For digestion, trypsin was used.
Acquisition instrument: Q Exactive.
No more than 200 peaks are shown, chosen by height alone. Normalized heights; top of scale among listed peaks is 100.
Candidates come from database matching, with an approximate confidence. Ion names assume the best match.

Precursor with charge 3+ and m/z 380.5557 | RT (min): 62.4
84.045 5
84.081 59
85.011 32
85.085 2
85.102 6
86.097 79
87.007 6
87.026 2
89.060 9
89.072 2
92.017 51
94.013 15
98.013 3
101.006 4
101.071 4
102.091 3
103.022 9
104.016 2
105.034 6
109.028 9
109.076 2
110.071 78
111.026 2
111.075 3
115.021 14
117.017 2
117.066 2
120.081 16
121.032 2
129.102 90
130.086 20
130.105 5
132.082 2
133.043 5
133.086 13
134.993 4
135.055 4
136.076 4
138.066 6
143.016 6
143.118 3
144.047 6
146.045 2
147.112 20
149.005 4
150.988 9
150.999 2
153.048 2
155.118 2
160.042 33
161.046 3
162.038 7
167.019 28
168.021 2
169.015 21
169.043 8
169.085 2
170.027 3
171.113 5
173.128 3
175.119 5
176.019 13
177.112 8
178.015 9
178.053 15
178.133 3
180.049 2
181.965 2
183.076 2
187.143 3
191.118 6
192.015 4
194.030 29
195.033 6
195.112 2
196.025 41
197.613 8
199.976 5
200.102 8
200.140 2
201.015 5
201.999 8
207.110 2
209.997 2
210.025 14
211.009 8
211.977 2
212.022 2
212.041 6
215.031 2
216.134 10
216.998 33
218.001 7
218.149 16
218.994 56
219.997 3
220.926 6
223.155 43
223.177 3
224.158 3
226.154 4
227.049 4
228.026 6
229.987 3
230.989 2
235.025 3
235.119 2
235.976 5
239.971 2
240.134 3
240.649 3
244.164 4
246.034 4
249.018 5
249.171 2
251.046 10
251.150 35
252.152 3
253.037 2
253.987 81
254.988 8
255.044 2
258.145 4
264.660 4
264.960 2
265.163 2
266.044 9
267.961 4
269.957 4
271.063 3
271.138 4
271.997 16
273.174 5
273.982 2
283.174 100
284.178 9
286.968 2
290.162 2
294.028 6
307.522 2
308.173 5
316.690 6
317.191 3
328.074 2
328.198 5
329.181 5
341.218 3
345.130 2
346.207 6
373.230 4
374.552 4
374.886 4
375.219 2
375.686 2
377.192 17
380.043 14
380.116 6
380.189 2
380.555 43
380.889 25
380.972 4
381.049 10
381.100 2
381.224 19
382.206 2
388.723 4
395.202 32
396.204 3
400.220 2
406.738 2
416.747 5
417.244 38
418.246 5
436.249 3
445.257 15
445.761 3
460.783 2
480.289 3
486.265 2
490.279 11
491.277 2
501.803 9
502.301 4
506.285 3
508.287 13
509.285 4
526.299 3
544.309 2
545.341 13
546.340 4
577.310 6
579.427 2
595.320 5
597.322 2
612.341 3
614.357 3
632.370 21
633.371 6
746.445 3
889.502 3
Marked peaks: 84.045 -> imm Q-NH3; 84.081 -> imm K-NH3; 85.085 -> imm K-NH3 isotope; 86.097 -> imm L/I; 101.071 -> imm Q; 110.071 -> imm H; 111.075 -> imm H isotope; 129.102 -> y1-H2O; 130.086 -> y1-NH3; 130.105 -> y1-H2O isotope; 147.112 -> y1; 200.140 -> y2-H2O; 218.149 -> y2; 223.155 -> a2; 224.158 -> a2 isotope; 240.134 -> int IGS-H2O; 251.150 -> b2; 252.152 -> b2 isotope; 258.145 -> int IGS; 264.660 -> y5-NH3++; 265.163 -> y5-NH3++ isotope; 271.138 -> int AQA; 273.174 -> y5++; 290.162 -> b3-H2O; 308.173 -> b3; 316.690 -> y6++; 317.191 -> y6++ isotope; 328.198 -> y3-H2O; 329.181 -> y3-NH3; 346.207 -> y3; 373.230 -> y7++; 374.552 -> p-H2O+++; 374.886 -> p-H2O+++ isotope; 375.219 -> p-H2O+++ 2nd isotope; 377.192 -> b4-H2O; 380.555 -> p+++; 380.889 -> p+++ isotope; 388.723 -> b8-H2O++; 395.202 -> b4; 396.204 -> b4 isotope; 400.220 -> y4-NH3; 416.747 -> y8++; 417.244 -> y4; 418.246 -> y4 isotope; 436.249 -> y9-H2O++; 445.257 -> y9++; 445.761 -> y9++ isotope; 480.289 -> a5; 490.279 -> b5-H2O; 501.803 -> y10++; 502.301 -> y10++ isotope; 508.287 -> b5; 545.341 -> y5; 546.340 -> y5 isotope; 577.310 -> b6-H2O; 595.320 -> b6; 614.357 -> y6-H2O; 632.370 -> y6; 633.371 -> y6 isotope; 889.502 -> y9
Candidates: {"HIGSLSKAQAK": "99%"}
Molecular formula: C49H86N16O15 | Calculated monoisotopic mass: 1138.6459 Da | Mass error: -0.5 ppm | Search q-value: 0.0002 | Observed mass: 1138.645 Da